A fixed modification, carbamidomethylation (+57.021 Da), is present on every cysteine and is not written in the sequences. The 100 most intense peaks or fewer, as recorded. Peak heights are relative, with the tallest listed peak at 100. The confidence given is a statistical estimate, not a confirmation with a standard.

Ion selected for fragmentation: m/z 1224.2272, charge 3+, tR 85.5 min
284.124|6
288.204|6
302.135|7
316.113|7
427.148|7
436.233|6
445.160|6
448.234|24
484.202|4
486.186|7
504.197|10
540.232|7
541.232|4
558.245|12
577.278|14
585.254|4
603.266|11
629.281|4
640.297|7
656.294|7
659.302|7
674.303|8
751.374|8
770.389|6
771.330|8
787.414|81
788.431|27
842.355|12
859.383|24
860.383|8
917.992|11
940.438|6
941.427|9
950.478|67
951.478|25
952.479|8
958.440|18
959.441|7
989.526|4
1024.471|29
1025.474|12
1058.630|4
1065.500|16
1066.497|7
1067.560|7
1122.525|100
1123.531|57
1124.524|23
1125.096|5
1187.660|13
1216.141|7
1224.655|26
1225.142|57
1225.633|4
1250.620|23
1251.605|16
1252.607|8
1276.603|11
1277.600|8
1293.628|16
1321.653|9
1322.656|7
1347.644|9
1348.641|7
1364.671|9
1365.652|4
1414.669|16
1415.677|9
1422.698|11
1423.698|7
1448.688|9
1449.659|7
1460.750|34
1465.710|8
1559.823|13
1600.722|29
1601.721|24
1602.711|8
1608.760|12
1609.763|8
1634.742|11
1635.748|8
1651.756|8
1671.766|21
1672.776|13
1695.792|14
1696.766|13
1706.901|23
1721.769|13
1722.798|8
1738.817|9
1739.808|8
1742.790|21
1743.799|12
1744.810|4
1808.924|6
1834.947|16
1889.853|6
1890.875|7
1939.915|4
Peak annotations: -
Interpretation: no reliable match
Precursor neutral mass: 3669.660 Da

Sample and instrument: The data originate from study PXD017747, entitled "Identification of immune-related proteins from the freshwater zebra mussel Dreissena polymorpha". Organism(s): Dreissena polymorpha. Proteolysis: trypsin. Measured on Q Exactive HF.